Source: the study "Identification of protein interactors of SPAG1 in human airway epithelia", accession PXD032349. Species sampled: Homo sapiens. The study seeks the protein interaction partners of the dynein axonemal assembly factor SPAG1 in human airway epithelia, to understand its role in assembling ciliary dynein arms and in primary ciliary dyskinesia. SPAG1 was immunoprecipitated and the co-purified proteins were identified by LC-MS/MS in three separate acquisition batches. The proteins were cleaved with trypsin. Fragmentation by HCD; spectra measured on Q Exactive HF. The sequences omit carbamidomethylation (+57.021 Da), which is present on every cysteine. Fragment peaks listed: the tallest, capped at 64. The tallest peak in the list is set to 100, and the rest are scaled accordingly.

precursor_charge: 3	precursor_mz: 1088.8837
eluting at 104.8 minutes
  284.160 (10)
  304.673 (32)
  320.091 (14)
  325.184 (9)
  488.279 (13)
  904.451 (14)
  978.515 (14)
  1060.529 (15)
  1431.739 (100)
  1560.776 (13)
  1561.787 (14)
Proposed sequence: TSLLDNM[+15.9949]IGVGDM[+15.9949]VLLEPLNEETFINNLK, probability 0.60
Measured neutral mass: 3263.629 Da
Peak identities:
1431.74 → y_12
1060.53 → b_10
1561.79 → y_13 isotope
978.52 → y_8
320.09 → GDM[+15.9949] internal
488.28 → y_4
1560.78 → y_13
284.16 → b_3-H2O
325.18 → PLN internal